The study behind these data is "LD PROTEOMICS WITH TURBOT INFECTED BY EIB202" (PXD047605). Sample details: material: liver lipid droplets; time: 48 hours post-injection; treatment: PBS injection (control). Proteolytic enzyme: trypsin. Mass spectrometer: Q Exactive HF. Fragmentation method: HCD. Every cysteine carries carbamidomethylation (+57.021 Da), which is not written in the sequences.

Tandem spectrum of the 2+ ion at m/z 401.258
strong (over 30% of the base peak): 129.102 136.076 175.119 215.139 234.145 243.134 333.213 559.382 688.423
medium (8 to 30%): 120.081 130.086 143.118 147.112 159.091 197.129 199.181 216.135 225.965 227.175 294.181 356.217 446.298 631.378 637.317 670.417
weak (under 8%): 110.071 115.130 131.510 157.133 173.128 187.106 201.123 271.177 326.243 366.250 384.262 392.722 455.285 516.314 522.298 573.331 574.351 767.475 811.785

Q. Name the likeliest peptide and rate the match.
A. LEILVSK, probability 99%

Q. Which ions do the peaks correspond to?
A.
a2+	215.139
y5+	559.382
b2+	243.134
y6+	688.423
y2+	234.145
y3+	333.213
y1-H2O+	129.102
y1+	147.112
internal IL	227.175
y4+	446.298
internal IL-CO	199.181
b3+	356.217
y1-NH3+	130.086
y6-H2O+	670.417
y2-H2O+	216.135
internal ILV	326.243
internal VS	187.106
internal EILV	455.285

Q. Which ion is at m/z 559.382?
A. The ion observed at m/z 559.382 is y5+. It represents the last 5 residues (ILVSK), charge 1+.

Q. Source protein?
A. Golgi SNAP receptor complex member 2 (F2P81_015221, A0A6A4SPB7), residues 86 to 92 (not unique: other genes encoding it, 2).

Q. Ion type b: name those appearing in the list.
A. b2 and b3.

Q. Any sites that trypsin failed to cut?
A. None present.